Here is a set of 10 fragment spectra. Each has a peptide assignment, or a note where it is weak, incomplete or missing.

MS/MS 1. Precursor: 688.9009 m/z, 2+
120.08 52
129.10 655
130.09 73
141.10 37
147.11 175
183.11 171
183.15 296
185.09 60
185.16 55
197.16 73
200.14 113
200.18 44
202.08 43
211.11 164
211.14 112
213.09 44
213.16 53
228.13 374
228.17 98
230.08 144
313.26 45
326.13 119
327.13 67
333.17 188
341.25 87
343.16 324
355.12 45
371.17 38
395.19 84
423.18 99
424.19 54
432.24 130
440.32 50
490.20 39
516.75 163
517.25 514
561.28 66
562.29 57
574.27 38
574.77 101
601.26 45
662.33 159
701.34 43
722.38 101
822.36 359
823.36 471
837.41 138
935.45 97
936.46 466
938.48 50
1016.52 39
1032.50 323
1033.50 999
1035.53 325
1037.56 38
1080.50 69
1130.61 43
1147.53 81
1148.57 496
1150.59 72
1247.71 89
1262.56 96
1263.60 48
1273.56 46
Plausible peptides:
- KVIVVDNGTGFVK with an M+1 precursor	confident
Formula: C63H106N16O18; Intensity explained: 26%; Organism: Caenorhabditis elegans; Neutral mass: 1375.787 Da (M+1 peak)
Identified fragments:
147.11,y1 +K
722.38,y7
837.41,y8 +D
936.46,y9 +V
1035.53,y10 +V
1247.71,y12 +VI
228.17,b2 +KV
341.25,b3 +I
440.32,b4 +V
1130.61,b11
129.10,y1-H2O
130.09,y1-NH3
211.14,b2-NH3
200.18,a2
313.26,a3
120.08,immonium F

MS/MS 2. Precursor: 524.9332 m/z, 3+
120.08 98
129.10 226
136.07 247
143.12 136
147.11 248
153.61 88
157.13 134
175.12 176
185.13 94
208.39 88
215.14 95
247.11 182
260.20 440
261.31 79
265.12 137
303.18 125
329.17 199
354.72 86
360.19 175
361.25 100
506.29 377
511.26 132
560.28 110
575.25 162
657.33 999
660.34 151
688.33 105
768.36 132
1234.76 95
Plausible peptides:
- ALM[Oxidation]DAGIVQPQEQR with an M+1 precursor	confident
Formula: C65H110N20O23S; Intensity explained: 44%; Organism: Caenorhabditis elegans; Neutral mass: 1571.778 Da (M+1 peak)
Identified fragments:
175.12,y1 +R
303.18,y2 +Q
560.28,y4 +QE
657.33,y5 +P
329.17,y5^2
185.13,b2 +AL
575.25,b6
688.33,b7 +I
768.36,y6-NH3
157.13,a2
660.34,a7

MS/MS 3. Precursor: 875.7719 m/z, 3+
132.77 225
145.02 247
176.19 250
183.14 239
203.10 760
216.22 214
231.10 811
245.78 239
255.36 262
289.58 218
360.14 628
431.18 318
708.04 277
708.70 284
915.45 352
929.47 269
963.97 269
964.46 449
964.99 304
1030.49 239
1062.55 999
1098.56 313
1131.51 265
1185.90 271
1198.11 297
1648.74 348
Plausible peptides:
- TEEAAPVAEVVAEVVTN[Deamidated]GDKPAENGK	probable
Formula: C111H181N29O44; Intensity explained: 50%; Organism: Caenorhabditis elegans; Neutral mass: 2624.294 Da
Identified fragments:
915.45,y9
1030.49,y10 +N[Deamidated]
1131.51,y11 +T
1062.55,y21^2
1198.11,y24^2 +EAA
231.10,b2 +TE
360.14,b3 +E
431.18,b4 +A
203.10,a2

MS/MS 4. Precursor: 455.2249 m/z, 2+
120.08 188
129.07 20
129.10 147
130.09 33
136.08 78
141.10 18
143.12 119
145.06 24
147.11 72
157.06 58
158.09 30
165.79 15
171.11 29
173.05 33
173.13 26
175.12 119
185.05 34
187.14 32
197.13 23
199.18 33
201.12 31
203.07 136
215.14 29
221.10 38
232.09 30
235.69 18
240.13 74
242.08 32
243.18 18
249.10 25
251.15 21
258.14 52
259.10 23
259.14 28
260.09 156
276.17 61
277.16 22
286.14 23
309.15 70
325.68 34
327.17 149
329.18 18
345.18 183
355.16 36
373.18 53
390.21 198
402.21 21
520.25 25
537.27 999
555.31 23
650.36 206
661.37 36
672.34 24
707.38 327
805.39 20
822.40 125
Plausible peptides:
- SN[Deamidated]GIFNTR	confident
Formula: C38H60N12O14; Intensity explained: 67%; Organism: Caenorhabditis elegans; Neutral mass: 908.435 Da
Identified fragments:
175.12,y1 +R
276.17,y2 +T
390.21,y3 +N
537.27,y4 +F
650.36,y5 +I
325.68,y5^2
707.38,y6 +G
822.40,y7 +N[Deamidated]
203.07,b2 +SN[Deamidated]
260.09,b3 +G
158.09,y1-NH3
259.14,y2-NH3
520.25,y4-NH3
185.05,b2-H2O
242.08,b3-H2O
355.16,b4-H2O
232.09,a3
143.12,int GI-CO
145.06,int N[Deamidated]G-CO
171.11,int GI
173.05,int N[Deamidated]G
286.14,int N[Deamidated]GI
120.08,immonium F

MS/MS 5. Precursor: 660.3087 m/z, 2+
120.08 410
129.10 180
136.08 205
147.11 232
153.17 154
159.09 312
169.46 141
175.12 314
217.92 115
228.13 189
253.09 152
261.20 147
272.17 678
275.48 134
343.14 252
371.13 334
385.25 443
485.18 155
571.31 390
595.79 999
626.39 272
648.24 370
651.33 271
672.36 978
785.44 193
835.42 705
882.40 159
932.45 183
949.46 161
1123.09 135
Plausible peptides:
- C[Pyro-carbamidomethyl]GGLNYTADIPR	likely
Neutral mass: 1318.603 Da
Identified fragments:
175.12,y1 +R
272.17,y2 +P
385.25,y3 +I
571.31,y5 +AD
672.36,y6 +T
835.42,y7 +Y
949.46,y8 +N
371.13,b4
485.18,b5 +N
648.24,b6 +Y
932.45,y8-NH3
343.14,a4
228.13,int LN
136.08,immonium Y

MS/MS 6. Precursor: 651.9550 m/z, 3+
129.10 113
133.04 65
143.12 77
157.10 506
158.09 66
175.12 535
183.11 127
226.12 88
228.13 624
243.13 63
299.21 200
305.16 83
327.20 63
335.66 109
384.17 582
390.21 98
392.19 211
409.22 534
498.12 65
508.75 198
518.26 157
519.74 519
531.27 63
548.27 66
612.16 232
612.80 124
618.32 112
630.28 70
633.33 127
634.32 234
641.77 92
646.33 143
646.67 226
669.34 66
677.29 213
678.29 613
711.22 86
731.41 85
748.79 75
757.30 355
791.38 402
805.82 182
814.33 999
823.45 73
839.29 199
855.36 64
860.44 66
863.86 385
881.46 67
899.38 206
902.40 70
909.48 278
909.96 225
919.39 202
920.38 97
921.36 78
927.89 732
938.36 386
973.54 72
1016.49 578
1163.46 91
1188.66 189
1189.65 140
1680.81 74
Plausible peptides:
- VGAVNC[Carbamidomethyl]AEDPQLC[Carbamidomethyl]QSQR with a sodium ion in place of a proton (+21.982 Da) (unlocalised)	probable
Organism: Caenorhabditis elegans; Neutral mass: 1952.843 Da
Identified fragments:
175.12,y1 +R
390.21,y3 +SQ
518.26,y4 +Q
678.29,y5 +C[Carbamidomethyl]
791.38,y6 +L
1016.49,y8 +PQ
508.75,y8^2
641.77,y10^2 +E[Cation:Na]D
677.29,y11^2 +A
757.30,y12^2 +C[Carbamidomethyl]
814.33,y13^2 +N
863.86,y14^2 +V
899.38,y15^2 +A
927.89,y16^2 +G
157.10,b2 +VG
228.13,b3 +A
327.20,b4 +V
938.36,b9
1163.46,b11 +PQ
158.09,y1-NH3
902.40,y7-NH3
748.79,y12-NH3^2
805.82,y13-NH3^2
129.10,a2
299.21,a4
226.12,int PQ
498.12,int C[Carbamidomethyl]AE[Cation:Na]D
133.04,immonium C(cam)

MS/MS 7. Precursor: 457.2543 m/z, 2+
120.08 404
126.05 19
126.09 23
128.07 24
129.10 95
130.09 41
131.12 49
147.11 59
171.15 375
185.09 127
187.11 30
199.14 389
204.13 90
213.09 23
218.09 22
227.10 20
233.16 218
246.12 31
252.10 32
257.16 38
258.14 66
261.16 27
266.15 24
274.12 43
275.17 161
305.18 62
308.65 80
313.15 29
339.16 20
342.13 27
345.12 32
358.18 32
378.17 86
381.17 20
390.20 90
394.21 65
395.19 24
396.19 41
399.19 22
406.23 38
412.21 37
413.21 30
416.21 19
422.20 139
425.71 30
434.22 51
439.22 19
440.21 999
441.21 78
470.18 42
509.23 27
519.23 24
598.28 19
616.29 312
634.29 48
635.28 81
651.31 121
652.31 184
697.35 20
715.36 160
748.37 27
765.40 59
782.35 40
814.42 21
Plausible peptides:
- VVVPEN[Deamidated]QK	confident
Formula: C40H68N10O14; Intensity explained: 36%; Neutral mass: 912.494 Da
Identified fragments:
147.11,y1 +K
275.17,y2 +Q
390.20,y3 +N[Deamidated]
519.23,y4 +E
616.29,y5 +P
308.65,y5^2
715.36,y6 +V
358.18,y6^2
814.42,y7 +V
199.14,b2 +VV
129.10,y1-H2O
130.09,y1-NH3
257.16,y2-H2O
258.14,y2-NH3
598.28,y5-H2O
697.35,y6-H2O
171.15,a2
342.13,int PEN[Deamidated]
470.18,int PEN[Deamidated]Q

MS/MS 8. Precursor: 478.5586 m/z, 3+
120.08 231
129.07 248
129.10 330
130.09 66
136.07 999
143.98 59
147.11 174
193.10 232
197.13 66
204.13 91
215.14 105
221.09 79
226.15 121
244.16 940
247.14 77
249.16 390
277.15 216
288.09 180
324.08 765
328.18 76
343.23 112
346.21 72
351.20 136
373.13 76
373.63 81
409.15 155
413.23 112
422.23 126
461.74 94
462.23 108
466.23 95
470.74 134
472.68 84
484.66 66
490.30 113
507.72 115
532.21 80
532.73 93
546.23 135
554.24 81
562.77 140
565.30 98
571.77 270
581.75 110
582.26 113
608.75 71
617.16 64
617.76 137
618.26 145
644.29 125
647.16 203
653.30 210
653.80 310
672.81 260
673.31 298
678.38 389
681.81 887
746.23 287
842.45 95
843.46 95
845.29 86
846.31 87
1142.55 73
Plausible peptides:
- AGYSDDVVVFVPK and a calcium ion in place of two protons (+37.947 Da), position not fixed by the fragments	probable
Organism: Caenorhabditis elegans; Neutral mass: 1432.654 Da
Identified fragments:
147.11,y1 +K
244.16,y2 +P
343.23,y3 +V
490.30,y4 +F
470.74,y8^2
1142.55,y10 +SD
571.77,y10^2
653.30,y11^2 +Y
681.81,y12^2 +G
129.07,b2 +AG
647.16,b6
746.23,b7 +V
845.29,b8 +V
129.10,y1-H2O
130.09,y1-NH3
226.15,y2-H2O
461.74,y8-H2O^2
462.23,y8-NH3^2
562.77,y10-H2O^2
644.29,y11-H2O^2
672.81,y12-H2O^2
673.31,y12-NH3^2
193.10,int GY-CO
197.13,int VP
221.09,int GY
247.14,int VF
346.21,int VVF
120.08,immonium F
136.07,immonium Y
653.80,y11^2 13C

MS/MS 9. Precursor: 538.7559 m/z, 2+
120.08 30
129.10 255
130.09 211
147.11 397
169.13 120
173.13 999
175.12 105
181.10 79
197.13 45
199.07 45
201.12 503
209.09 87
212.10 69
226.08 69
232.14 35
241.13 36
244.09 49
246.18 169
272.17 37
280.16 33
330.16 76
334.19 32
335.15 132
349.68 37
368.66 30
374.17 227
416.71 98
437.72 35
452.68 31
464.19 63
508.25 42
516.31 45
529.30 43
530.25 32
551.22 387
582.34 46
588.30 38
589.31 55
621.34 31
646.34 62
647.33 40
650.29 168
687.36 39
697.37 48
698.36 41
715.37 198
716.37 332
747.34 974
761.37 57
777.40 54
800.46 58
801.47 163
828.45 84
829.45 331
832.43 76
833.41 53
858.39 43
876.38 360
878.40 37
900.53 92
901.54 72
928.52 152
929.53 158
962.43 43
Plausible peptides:
- SIEPVSEC[Carbamidomethyl]R	confident
Formula: C43H73N13O17S; Intensity explained: 48%; Neutral mass: 1075.497 Da
Identified fragments:
175.12,y1 +R
335.15,y2 +C[Carbamidomethyl]
464.19,y3 +E
551.22,y4 +S
650.29,y5 +V
747.34,y6 +P
374.17,y6^2
876.38,y7 +E
201.12,b2 +SI
330.16,b3 +E
173.13,a2
169.13,int PV-CO
197.13,int PV

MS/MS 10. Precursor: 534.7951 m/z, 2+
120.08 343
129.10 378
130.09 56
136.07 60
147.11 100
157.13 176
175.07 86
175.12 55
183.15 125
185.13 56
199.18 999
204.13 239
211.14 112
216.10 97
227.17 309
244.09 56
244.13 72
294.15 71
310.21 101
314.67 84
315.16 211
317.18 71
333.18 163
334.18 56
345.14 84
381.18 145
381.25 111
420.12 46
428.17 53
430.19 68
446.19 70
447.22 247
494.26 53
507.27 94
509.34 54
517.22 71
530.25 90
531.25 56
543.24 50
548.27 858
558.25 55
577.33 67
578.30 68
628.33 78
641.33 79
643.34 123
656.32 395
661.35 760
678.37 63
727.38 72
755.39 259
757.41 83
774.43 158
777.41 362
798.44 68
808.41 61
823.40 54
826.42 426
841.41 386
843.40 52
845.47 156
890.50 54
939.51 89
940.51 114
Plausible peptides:
- LIAEFLSM[Oxidation]K with an M+1 precursor	confident
Formula: C49H82N10O14S; Intensity explained: 35%; Organism: Caenorhabditis elegans; Neutral mass: 1067.576 Da (M+1 peak)
Identified fragments:
147.11,y1 +K
294.15,y2 +M[Oxidation]
381.18,y3 +S
494.26,y4 +L
641.33,y5 +F
841.41,y7 +AE
227.17,b2 +LI
774.43,b7
129.10,y1-H2O
130.09,y1-NH3
317.18,y3-CH4SO
577.33,y5-CH4SO
777.41,y7-CH4SO
823.40,y7-H2O
199.18,a2
120.08,immonium F

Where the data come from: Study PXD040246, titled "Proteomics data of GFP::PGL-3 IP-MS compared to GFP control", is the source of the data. Sample: Caenorhabditis elegans. Protease for the digest: trypsin. Tandem mass spectra were obtained on Orbitrap Exploris 480 by means of HCD fragmentation.